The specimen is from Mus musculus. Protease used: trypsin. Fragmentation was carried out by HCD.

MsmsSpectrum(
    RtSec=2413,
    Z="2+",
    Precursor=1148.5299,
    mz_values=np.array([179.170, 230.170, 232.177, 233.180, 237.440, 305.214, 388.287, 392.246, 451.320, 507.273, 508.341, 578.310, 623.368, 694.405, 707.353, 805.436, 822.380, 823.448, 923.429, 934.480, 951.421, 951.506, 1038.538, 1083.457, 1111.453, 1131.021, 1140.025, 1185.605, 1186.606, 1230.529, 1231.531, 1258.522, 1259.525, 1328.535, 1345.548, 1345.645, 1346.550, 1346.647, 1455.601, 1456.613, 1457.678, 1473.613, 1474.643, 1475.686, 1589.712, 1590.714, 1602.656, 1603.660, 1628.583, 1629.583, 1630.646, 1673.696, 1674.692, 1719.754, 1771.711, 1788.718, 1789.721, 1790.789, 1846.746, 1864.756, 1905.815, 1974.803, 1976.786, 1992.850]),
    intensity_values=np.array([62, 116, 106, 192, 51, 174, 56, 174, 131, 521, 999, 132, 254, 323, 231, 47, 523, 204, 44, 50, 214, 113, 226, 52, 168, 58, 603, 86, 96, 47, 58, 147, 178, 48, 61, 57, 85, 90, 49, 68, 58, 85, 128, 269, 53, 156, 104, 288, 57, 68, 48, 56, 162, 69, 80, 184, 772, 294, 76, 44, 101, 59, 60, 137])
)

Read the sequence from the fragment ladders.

The precursor ion at m/z 1148.5299 carries charge 2+, so its neutral mass is 2295.045 Da.

y ladder from the C-terminus, baseline water + proton = 19.018:
y1 451.320: +432.302 = K(+304.21)
y2 508.341: +57.021 = G
y3 623.368: +115.027 = D
y4 694.405: +71.037 = A
y5 823.448: +129.043 = E
y6 951.506: +128.058 = Q
y7 1038.538: +87.032 = S
y8 1185.605: +147.067 = F
y9 1345.645: +160.040 = C(+57.02)
y11 1589.712: +244.067 = possibly D + E
How far from the last y ion to MH+? 706.34 = an unassigned stretch

For the b series, read from the N-terminus and start from a proton (1.007):
b1 392.246: +391.239 = S with the terminal +304.21
b2 507.273: +115.027 = D
b3 578.310: +71.037 = A
b4 707.353: +129.043 = E
b5 822.380: +115.027 = D
b6 951.421: +129.041 = E
b7 1111.453: +160.032 = C(+57.02)
b8 1258.522: +147.069 = F
b9 1345.548: +87.026 = S
b10 1473.613: +128.065 = Q
b11 1602.656: +129.043 = E
b12 1673.696: +71.040 = A
b13 1788.718: +115.022 = D
Subtracting water and the last b ion from MH+: 489.32 = possibly G + K(+304.21)

The spectrum is assigned to (+304.21)-SDAEDEC(+57.02)FSQEADGK(+304.21), calculated mass 2295.046 Da.

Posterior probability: 99%
Peak identities: 508.341 = y2, 1140.025 = p-NH3 2+, 822.380 = b5, 507.273 = b2, 694.405 = y4, 623.368 = y3, 707.353 = b4, 1038.538 = y7, 951.421 = b6, 823.448 = y5, 1788.718 = b13, 1259.525 = b8 13C, 305.214 = tag ion, 392.246 = b1, 1111.453 = b7, 1258.522 = b8, 578.310 = b3, 451.320 = y1, 951.506 = y6, 1602.656 = b11, 1186.606 = y8 13C, 1346.647 = y9 13C, 1185.605 = y8, 1346.550 = b9 13C, 1473.613 = b10, 1456.613 = b10-H2O 13C, 1345.548 = b9, 1231.531 = a8 13C, 1345.645 = y9, 1673.696 = b12, 1589.712 = y11, 1083.457 = a7, 934.480 = y6-NH3, 1455.601 = b10-H2O, 1230.529 = a8, 805.436 = y5-H2O, 923.429 = a6